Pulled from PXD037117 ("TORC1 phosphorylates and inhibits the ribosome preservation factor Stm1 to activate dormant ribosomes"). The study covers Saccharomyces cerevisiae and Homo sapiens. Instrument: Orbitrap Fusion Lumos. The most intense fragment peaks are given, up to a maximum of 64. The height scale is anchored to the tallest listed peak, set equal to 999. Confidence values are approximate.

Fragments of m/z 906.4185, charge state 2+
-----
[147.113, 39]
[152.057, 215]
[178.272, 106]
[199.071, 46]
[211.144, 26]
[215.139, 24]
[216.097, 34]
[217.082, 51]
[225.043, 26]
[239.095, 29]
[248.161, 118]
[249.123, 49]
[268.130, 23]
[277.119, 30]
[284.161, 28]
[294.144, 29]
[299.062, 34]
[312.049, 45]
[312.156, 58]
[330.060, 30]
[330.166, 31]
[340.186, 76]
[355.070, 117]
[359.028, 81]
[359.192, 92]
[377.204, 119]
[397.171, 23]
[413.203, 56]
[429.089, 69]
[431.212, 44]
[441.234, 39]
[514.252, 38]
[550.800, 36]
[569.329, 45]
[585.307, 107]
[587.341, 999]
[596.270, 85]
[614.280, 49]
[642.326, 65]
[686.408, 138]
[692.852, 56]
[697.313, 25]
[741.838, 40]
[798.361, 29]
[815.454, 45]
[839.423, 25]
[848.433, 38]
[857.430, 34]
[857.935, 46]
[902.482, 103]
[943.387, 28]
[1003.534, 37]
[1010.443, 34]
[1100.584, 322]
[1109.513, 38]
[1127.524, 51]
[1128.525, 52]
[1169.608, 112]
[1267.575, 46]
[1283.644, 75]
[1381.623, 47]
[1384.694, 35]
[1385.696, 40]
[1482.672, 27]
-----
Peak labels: 147.113 y1, 248.161 y2, 377.204 y3, 587.341 y5, 686.408 y6, 815.454 y7, 902.482 y8, 1003.534 y9, 1100.584 y10, 550.800 y10 2+, 1267.575 y11, 1381.623 y12, 1482.672 y13, 741.838 y13 2+, 217.082 b2, 330.166 b3, 431.212 b4, 359.192 y3-H2O, 569.329 y5-H2O, 1169.608 y11-H3PO4, 585.307 y11-H3PO4 2+, 1283.644 y12-H3PO4, 642.326 y12-H3PO4 2+, 1384.694 y13-H3PO4, 692.852 y13-H3PO4 2+, 199.071 b2-H2O, 312.156 b3-H2O, 413.203 b4-H2O, 614.280 b6-H3PO4, 1127.524 b11-H3PO4, 857.430 parent-H3PO4 2+, 211.144 PI internal, 215.139 IT internal, 216.097 TN internal, 340.186 PIE internal, 441.234 PIET internal, 514.252 PTSEV internal, 857.935 parent-H3PO4 2+ 13C, 1128.525 b11-H3PO4 13C, 1385.696 y13-H3PO4 13C
Putative IDs:
  ESITNS(ph)PTSEVPIETK: 0.99
Modifications: phosphorylation on S6
Matched intensity: 74%
Cleavages seen: 13 of 15